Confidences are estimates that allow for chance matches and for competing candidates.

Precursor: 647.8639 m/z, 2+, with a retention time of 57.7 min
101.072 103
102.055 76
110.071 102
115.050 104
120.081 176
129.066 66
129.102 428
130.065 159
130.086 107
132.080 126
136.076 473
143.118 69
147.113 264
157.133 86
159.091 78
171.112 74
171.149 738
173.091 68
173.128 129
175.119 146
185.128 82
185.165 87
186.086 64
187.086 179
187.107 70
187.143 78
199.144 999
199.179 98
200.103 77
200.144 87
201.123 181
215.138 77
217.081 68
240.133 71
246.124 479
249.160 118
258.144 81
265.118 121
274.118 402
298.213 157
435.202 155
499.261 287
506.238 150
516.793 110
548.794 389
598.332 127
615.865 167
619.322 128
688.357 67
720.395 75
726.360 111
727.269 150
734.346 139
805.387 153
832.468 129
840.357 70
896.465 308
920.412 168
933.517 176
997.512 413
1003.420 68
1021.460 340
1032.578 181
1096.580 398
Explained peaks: y1 at 147.113; y5 at 726.360; y7 at 896.465; y8 at 997.512; y8 2+ at 499.261; y9 at 1096.580; y9 2+ at 548.794; y10 2+ at 598.332; b2 at 199.144; b3 at 298.213; y1-H2O at 129.102; y1-NH3 at 130.086; y7-CH4SO at 832.468; y8-CH4SO at 933.517; y9-CH4SO at 1032.578; y9-CH4SO 2+ at 516.793; a2 at 171.149; precursor-CH4SO 2+ at 615.865; VTG-H2O internal at 240.133; VTG internal at 258.144; E immonium at 102.055; F immonium at 120.081
ID: VVVTGIEM[Oxidation]FRK, 0.99
Calculated monoisotopic mass: 1293.7115 Da
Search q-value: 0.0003
Residues whose order the peaks leave open: G5-I6, E7-R10
Likely also present: SWTDADLAC[Carbamidomethyl]QK, charge 2, m/z 647.79; its peaks: b2 at 274.118; y3 at 435.202; y4 at 506.238; y5 at 619.322; y6 at 734.346; y7 at 805.387; y8 at 920.412; y9 at 1021.460

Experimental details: Enzyme used for proteolysis: trypsin.